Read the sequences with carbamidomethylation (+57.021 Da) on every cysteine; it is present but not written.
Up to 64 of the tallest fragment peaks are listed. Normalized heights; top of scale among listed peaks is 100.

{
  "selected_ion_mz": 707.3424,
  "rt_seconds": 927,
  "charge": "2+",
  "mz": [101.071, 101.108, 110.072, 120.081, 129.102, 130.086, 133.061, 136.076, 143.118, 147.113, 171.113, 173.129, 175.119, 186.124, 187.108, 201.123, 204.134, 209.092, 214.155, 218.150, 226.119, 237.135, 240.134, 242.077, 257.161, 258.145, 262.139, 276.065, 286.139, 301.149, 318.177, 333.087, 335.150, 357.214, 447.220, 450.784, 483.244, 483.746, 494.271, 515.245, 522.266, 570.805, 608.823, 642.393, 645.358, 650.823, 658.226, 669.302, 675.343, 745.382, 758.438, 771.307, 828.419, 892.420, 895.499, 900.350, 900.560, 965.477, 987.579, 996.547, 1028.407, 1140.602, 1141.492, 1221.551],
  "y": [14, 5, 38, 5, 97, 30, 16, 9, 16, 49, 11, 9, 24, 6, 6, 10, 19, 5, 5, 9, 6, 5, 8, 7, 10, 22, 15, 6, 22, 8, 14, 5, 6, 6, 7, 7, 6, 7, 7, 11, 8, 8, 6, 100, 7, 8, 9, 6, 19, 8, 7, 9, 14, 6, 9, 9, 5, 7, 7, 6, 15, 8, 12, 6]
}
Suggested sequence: GLDVHM(ox)AQVENGK, near certain, 99%
Chemical formula: C58H96N18O21S
Error: -1.1 ppm
Share of listed intensity explained: 53%
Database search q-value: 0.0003
Taxon: Methanothermobacter thermautotrophicus
Ions assigned:
  129.102 y1-H2O
  147.113 y1
  110.072 H immonium
  130.086 y1-NH3
  258.145 a3
  286.139 b3
  204.134 y2
  675.343 p-CH4SO(2+)
  143.118 a2
  318.177 y3
  101.071 Q immonium
  828.419 y8-CH4SO
  171.113 b2
  515.245 y9(2+)
  522.266 b5
  745.382 y7
  301.149 y3-NH3
  483.746 y9-CH4SO(2+) 13C
  965.477 y9-CH4SO
  494.271 a5
  447.220 y4
  892.420 y8
  186.124 y2-H2O
  483.244 y9-CH4SO(2+)
  187.108 y2-NH3
  669.302 b6
  101.108 K immonium

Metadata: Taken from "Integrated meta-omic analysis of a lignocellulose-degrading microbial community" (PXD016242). Experimental condition: organism: SEM1b microbial consortium (Ruminiclostridium thermocellum, Coprothermobacter proteolyticus, Methanothermobacter thermautotrophicus and others); material: cells from culture; medium: spruce cellulose medium; time: 23 h. Peptides were generated by digestion with trypsin. Instrument: Q Exactive (fragmentation by HCD).